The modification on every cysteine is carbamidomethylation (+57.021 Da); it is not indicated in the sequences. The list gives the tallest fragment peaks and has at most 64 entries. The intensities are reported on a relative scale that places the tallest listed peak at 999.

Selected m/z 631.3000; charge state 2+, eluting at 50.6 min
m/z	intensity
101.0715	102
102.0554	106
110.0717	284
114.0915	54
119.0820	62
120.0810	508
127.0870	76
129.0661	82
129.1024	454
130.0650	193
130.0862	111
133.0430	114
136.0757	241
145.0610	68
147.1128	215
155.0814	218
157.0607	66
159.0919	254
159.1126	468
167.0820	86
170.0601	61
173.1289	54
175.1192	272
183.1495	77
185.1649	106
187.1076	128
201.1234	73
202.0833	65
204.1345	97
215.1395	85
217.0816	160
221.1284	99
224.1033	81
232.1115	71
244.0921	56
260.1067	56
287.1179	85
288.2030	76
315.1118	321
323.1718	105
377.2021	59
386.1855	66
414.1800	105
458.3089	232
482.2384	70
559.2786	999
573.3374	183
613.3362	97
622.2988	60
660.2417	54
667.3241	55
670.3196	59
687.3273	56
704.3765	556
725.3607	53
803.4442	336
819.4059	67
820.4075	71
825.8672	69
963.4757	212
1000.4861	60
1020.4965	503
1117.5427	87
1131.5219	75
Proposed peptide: GSPGCVMDAVLR, probability 90%
Mods: only the fixed ones
Molecular formula: C51H88N16O17S2
Mass error: -7.9 ppm
Intensity explained: 42%
Residues whose order the peaks leave open: G1-S2, A9-V10
Labelled peaks: Imm-C(cam) at 133.04, b2 at 145.06, y1 at 175.12, b3-H2O at 224.10, y2 at 288.20, PGC internal at 315.11, PGCV internal at 414.18, y4 at 458.31, y8 2+ at 482.24, y10 2+ at 559.28, y5 at 573.34, precursor-H2O 2+ at 622.30, y6 at 704.38, y7 at 803.44, y8 at 963.48, y9 at 1020.50, y10 at 1117.54

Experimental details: Sampled organism(s): Homo sapiens. Conditions of this sample: tag: FLAG. Cleavage enzyme: trypsin. How were the ions fragmented? By HCD.